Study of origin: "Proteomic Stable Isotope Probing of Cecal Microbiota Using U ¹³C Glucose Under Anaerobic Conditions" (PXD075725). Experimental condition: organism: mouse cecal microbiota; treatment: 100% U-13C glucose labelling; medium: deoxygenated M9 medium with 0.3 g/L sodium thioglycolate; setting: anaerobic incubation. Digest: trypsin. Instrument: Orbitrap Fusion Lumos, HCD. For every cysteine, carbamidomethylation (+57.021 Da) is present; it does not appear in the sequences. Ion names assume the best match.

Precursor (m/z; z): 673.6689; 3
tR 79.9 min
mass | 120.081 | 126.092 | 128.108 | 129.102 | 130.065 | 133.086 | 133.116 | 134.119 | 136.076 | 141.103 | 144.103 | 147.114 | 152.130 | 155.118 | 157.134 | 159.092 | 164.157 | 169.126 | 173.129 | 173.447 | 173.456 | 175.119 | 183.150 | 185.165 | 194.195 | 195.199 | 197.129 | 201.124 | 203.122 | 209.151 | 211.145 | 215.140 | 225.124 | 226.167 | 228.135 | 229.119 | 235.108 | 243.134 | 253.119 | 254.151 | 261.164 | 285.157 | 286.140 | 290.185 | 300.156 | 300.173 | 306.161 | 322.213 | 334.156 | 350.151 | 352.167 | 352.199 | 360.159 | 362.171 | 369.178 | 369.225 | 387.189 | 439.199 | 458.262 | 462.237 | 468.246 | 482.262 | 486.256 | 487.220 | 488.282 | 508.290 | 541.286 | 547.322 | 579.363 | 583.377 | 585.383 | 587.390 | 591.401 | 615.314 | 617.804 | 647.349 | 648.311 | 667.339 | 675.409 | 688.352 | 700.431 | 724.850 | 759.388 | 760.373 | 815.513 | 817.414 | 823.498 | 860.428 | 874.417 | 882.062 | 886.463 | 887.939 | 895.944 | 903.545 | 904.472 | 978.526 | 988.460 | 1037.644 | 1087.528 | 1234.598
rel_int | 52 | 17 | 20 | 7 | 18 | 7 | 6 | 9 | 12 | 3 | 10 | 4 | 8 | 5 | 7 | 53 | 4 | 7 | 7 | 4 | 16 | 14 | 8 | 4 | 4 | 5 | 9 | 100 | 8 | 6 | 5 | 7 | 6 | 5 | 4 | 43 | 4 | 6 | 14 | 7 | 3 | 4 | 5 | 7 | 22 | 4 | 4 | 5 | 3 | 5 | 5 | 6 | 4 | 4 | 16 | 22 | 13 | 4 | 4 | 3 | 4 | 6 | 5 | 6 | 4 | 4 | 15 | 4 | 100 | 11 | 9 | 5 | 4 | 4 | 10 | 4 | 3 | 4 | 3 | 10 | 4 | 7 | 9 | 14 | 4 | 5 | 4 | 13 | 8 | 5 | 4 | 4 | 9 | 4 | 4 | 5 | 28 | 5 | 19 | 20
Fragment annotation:
mz,ion
175.119,y1 +R
541.286,y5
688.352,y6 +F
759.388,y7 +A
874.417,y8 +D
988.460,y9 +N
1087.528,y10 +V
1234.598,y11 +F
617.804,y11++
667.339,y12++ +V
724.850,y13++ +D
760.373,y14++ +A
860.428,y16++ +SI
895.944,y17++ +A
229.119,b2 +DL
300.156,b3 +A
387.189,b4 +S
369.178,b4-H2O
482.262,b5-H2O
201.124,a2
286.140,int ADV
362.171,int DVF
120.081,immonium F
Candidate peptides:
  DLASIADVFVNDAFGTAHR (prob. 99%)
Formula: C89H135N25O29; Share of listed intensity explained: 41%; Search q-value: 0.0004; Measured neutral mass: 2017.985 Da; Residues the ladder does not order: D1-L2, G15-H18